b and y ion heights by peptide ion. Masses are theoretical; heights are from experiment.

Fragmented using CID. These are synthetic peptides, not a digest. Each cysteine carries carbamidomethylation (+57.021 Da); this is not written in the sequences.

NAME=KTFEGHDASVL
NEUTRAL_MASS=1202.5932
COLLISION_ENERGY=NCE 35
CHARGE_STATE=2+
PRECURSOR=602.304
peak|Ion m/z|rel_int %|Ion
1|230.150|0.7|b2
2|231.170|4.5|y2
3|282.145|0.1|b5^2
4|318.202|0.9|y3
5|377.218|0.5|b3
6|389.239|1.1|y4
7|408.188|1.9|b7^2
8|414.198|0.2|y8^2
9|443.706|9.5|b8^2
10|487.222|19.7|b9^2
11|487.733|8.6|y9^2
12|504.266|1.1|y5
13|506.261|2.8|b4
14|536.757|100.0|b10^2
15|538.256|0.9|y10^2
16|563.282|1.3|b5
17|641.325|1.1|y6
18|698.347|3.3|y7
19|700.341|5.4|b6
20|815.368|6.0|b7
21|827.389|2.4|y8
22|886.405|6.9|b8
23|973.437|7.5|b9
24|974.458|6.5|y9
25|1072.506|3.4|b10
26|1075.505|6.9|y10

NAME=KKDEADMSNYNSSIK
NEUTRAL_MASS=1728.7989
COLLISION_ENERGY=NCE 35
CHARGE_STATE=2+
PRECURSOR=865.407
peak|Ion m/z|rel_int %|Ion
1|257.197|2.7|b2
2|260.197|1.3|y2
3|347.229|3.6|y3
4|372.224|5.5|b3
5|434.261|4.8|y4
6|453.205|0.3|b8^2
7|501.267|8.4|b4
8|510.227|0.7|b9^2
9|522.245|1.1|y9^2
10|548.304|10.0|y5
11|572.304|11.4|b5
12|615.277|0.9|y11^2
13|648.780|1.0|b11^2
14|687.331|40.7|b6
15|692.296|1.4|b12^2
16|711.367|7.5|y6
17|735.812|9.6|b13^2
18|737.312|5.3|y13^2
19|792.354|18.2|b14^2
20|801.359|100.0|y14^2
21|818.371|15.1|b7
22|825.410|14.5|y7
23|905.403|7.5|b8
24|912.442|30.8|y8
25|1019.446|7.6|b9
26|1043.483|73.6|y9
27|1158.510|34.8|y10
28|1182.510|8.8|b10
29|1229.547|27.3|y11
30|1296.552|6.9|b11
31|1358.589|28.0|y12
32|1383.584|6.4|b12
33|1470.617|5.0|b13
34|1473.616|38.4|y13
35|1583.701|5.7|b14
36|1601.711|4.4|y14

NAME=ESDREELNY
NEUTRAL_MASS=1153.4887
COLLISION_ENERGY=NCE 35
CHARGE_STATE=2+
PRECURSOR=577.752
peak|Ion m/z|rel_int %|Ion
1|182.081|26.8|y1
2|217.082|2.9|b2
3|296.124|41.6|y2
4|309.130|0.6|b5^2
5|332.109|1.1|b3
6|373.651|2.6|b6^2
7|409.208|14.6|y3
8|412.201|4.9|y6^2
9|430.193|13.2|b7^2
10|469.714|11.9|y7^2
11|487.215|100.0|b8^2
12|488.210|48.3|b4
13|513.230|19.4|y8^2
14|538.251|7.0|y4
15|617.253|6.9|b5
16|667.293|0.9|y5
17|746.295|25.0|b6
18|823.394|7.0|y6
19|859.379|64.4|b7
20|938.421|8.3|y7
21|973.422|40.1|b8
22|1025.453|1.8|y8

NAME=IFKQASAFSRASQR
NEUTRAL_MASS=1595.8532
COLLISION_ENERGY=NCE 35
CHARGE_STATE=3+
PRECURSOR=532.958
peak|Ion m/z|rel_int %|Ion
1|175.119|2.7|y1
2|195.131|0.1|b3^2
3|231.127|1.0|y4^2
4|259.160|0.6|b4^2
5|261.160|4.2|b2
6|303.178|1.0|y2
7|309.178|0.3|y5^2
8|338.195|0.2|b6^2
9|352.694|1.1|y6^2
10|389.255|1.7|b3
11|390.210|1.0|y3
12|426.228|3.4|y7^2
13|461.247|2.0|y4
14|461.746|3.8|y8^2
15|490.764|0.8|b9^2
16|505.262|16.5|y9^2
17|517.313|41.4|b4
18|540.781|15.6|y10^2
19|568.814|0.5|b10^2
20|588.350|2.7|b5
21|604.810|100.0|y11^2
22|617.348|0.7|y5
23|668.858|52.4|y12^2
24|675.382|2.5|b6
25|704.380|0.4|y6
26|711.878|1.3|b13^2
27|742.392|19.2|y13^2
28|746.420|1.0|b7
29|851.448|0.3|y7
30|893.488|0.2|b8
31|980.520|0.2|b9
32|1009.517|0.1|y9
33|1080.554|0.1|y10
34|1136.621|0.1|b10